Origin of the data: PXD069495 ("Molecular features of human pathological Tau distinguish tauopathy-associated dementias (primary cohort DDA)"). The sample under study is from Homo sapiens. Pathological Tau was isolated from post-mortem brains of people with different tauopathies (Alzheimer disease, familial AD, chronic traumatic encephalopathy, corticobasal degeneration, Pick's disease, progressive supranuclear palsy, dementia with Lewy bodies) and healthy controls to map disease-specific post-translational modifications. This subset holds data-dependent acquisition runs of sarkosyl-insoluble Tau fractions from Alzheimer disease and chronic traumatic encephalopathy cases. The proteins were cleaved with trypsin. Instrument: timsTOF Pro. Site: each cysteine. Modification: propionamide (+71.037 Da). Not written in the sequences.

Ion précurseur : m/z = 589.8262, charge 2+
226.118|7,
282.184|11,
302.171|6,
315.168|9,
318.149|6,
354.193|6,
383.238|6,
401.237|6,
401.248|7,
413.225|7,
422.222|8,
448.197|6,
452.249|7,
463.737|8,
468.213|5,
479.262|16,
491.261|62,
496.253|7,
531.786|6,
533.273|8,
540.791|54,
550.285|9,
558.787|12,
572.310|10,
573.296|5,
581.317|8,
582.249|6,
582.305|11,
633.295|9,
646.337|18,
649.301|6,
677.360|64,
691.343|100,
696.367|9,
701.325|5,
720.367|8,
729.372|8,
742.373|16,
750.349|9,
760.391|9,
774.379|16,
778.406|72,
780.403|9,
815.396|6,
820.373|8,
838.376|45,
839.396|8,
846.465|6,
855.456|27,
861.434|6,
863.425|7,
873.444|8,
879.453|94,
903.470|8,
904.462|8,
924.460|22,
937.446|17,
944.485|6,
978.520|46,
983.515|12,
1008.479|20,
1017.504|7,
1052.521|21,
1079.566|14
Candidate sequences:
- VTVTTSVGTGTR (secure, 99%)
Modifications: none | Precursor mass error: +6.4 ppm | Share of listed intensity explained: 41% | Source protein: Tuberin (TSC2, P49815) | Measured neutral mass: 1177.638 Da | Specificity: one end was not made by the enzyme
Annotation: y5 at 491.261, y7 at 677.360, y8 at 778.406, y9 at 879.453, y10 at 978.520, y11 at 1079.566, b4 at 401.237, b9 at 846.465, b10 at 903.470, y6-H2O at 572.310, y6-NH3 at 573.296, y8-H2O at 760.391, y9-H2O at 861.434, b3-H2O at 282.184, parent-NH3++ at 581.317, internal TVT at 302.171, internal VGTG at 315.168